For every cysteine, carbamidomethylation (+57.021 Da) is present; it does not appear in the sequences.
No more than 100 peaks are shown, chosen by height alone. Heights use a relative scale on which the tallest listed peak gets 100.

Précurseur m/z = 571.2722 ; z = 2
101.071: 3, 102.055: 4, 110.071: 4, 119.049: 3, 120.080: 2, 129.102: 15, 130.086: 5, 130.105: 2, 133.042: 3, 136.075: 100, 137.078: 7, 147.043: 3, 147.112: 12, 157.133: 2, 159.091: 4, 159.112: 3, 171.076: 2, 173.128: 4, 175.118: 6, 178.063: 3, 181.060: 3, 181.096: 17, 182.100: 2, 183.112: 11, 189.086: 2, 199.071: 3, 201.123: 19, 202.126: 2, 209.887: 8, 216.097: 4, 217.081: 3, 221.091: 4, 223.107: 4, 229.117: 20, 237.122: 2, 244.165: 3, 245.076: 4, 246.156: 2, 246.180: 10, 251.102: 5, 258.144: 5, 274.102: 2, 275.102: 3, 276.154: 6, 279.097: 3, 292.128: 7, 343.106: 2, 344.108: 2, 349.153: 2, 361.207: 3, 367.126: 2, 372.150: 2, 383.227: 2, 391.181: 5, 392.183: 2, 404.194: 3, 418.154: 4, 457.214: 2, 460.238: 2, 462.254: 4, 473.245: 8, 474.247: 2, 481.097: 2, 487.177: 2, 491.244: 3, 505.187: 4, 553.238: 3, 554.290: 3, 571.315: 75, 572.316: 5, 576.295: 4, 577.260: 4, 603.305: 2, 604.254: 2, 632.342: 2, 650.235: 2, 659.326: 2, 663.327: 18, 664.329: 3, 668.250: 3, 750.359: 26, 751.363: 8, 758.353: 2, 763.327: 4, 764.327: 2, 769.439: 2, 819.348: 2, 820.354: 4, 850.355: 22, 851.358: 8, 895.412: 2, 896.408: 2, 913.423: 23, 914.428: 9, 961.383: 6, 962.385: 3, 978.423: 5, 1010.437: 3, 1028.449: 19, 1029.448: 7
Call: LDYSSNTDVK
Confidence: 0.99
Competing matches: none
Error: -0.0 ppm; Backbone bonds with an ion: 9 of 9; From protein: Uncharacterized protein LOC116289304 (LOC116289304, A0A6P8H6N1); Termini: one end was not made by the enzyme; Order taken from the database: none
Peak identities:
m/z 147.112: y1
m/z 246.180: y2
m/z 361.207: y3
m/z 462.254: y4
m/z 576.295: y5
m/z 663.327: y6
m/z 750.359: y7
m/z 913.423: y8
m/z 457.214: y8^2
m/z 1028.449: y9
m/z 229.117: b2
m/z 129.102: y1-H2O
m/z 130.086: y1-NH3
m/z 895.412: y8-H2O
m/z 1010.437: y9-H2O
m/z 763.327: b7-H2O
m/z 201.123: a2
m/z 189.086: internal-TD-CO
m/z 199.071: internal-TD-H2O
m/z 216.097: internal-NT
m/z 217.081: internal-TD
m/z 223.107: internal-YS-CO
m/z 251.102: internal-YS
m/z 279.097: internal-DY
m/z 418.154: internal-SNTD
m/z 136.075: Imm-Y
m/z 130.105: y1-H2O+i
m/z 137.078: Imm-Y+i
m/z 202.126: a2+i
m/z 664.329: y6+i
m/z 751.363: y7+i
m/z 764.327: b7-H2O+i
m/z 914.428: y8+i
m/z 1029.448: y9+i

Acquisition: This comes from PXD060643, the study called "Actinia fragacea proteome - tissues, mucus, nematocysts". The sample derives from Actinia fragacea. The sample: extract: SDT buffer protein extract, trypsin digest. Enzyme used for proteolysis: trypsin. Instrument: Q Exactive HF.